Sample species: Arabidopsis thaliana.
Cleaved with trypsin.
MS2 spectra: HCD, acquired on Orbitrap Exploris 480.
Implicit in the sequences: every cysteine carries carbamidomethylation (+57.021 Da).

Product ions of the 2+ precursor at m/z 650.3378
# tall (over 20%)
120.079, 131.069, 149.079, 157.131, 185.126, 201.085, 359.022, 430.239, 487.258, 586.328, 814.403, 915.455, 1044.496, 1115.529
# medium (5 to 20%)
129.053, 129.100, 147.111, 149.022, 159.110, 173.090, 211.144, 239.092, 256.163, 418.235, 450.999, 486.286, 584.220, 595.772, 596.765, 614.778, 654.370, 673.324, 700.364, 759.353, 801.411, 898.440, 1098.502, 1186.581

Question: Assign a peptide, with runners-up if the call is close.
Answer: LAAETNNVGPWK
ID confidence: near certain, 99%
Competing matches: none

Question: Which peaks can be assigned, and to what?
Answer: 147.11 y1+ | 430.24 y3+ | 487.26 y4+ | 586.33 y5+ | 700.36 y6+ | 814.40 y7+ | 915.46 y8+ | 1044.50 y9+ | 1115.53 y10+ | 1186.58 y11+ | 185.13 b2+ | 256.16 b3+ | 129.10 y1-H2O+ | 898.44 y8-NH3+ | 1098.50 y10-NH3+ | 157.13 a2+ | 173.09 internal AE-CO | 201.09 internal AE